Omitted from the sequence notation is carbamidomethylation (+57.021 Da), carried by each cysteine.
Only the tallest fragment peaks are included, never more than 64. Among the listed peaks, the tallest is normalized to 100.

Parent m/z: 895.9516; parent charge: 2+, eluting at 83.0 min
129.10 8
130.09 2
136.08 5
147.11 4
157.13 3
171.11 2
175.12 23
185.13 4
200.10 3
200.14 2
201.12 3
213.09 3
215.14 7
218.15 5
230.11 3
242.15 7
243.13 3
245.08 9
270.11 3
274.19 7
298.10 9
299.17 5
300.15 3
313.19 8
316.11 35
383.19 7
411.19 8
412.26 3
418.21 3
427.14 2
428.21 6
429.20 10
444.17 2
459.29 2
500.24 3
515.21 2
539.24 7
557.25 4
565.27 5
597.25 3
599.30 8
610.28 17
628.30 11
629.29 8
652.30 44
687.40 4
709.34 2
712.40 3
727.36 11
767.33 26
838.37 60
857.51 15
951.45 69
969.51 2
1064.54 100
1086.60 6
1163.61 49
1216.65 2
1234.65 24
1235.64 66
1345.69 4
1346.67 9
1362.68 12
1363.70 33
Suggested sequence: EDALQAVILADSFQDR
Probability correct: 0.99
Formula: C77H123N21O28; Calculated mass: 1789.8846 Da; Error: +2.2 ppm; Share of listed intensity explained: 71%; Cleavages seen: 13 of 15; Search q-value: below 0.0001; Measured neutral mass: 1789.889 Da
Fragment matches:
m/z 175.12: y(1)
m/z 418.21: y(3)
m/z 565.27: y(4)
m/z 652.30: y(5)
m/z 767.33: y(6)
m/z 838.37: y(7)
m/z 951.45: y(8)
m/z 1064.54: y(9)
m/z 1163.61: y(10)
m/z 1234.65: y(11)
m/z 1362.68: y(12)
m/z 245.08: b(2)
m/z 316.11: b(3)
m/z 429.20: b(4)
m/z 557.25: b(5)
m/z 628.30: b(6)
m/z 727.36: b(7)
m/z 298.10: b(3)-H2O
m/z 411.19: b(4)-H2O
m/z 539.24: b(5)-H2O
m/z 610.28: b(6)-H2O
m/z 709.34: b(7)-H2O
m/z 157.13: AL-CO internal
m/z 171.11: AV internal
m/z 185.13: AL internal
m/z 200.10: QA internal
m/z 242.15: LQ internal
m/z 299.17: QAV internal
m/z 300.15: DAL internal
m/z 313.19: ALQ internal
m/z 412.26: LQAV internal
m/z 428.21: DALQ internal

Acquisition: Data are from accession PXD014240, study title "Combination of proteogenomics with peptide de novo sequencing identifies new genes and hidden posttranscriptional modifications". The sample derives from Sordaria macrospora. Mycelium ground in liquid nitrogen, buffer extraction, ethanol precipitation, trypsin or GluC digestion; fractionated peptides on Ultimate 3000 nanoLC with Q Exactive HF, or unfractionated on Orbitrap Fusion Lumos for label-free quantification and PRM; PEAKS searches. Digestion enzyme: trypsin.